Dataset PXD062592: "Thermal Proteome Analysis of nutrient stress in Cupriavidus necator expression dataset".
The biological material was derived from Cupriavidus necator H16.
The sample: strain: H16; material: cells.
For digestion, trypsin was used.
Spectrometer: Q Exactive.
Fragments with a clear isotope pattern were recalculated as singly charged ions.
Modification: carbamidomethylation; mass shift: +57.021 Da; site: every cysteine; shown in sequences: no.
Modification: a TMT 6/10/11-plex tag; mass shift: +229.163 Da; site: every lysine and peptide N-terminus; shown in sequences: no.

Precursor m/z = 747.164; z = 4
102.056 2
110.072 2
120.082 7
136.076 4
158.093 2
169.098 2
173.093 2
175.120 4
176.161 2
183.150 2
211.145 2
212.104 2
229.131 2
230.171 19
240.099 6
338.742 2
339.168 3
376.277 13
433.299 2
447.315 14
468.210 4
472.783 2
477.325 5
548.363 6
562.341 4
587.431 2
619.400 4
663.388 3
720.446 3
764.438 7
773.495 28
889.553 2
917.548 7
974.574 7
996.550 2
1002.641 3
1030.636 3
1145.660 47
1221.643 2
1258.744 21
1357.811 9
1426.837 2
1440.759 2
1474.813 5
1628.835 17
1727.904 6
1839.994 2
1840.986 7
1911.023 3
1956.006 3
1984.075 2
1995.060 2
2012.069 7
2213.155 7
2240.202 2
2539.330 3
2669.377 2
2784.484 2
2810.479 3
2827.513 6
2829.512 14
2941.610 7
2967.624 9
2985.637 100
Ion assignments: no ion series assigned
Suggested sequence: no reliable match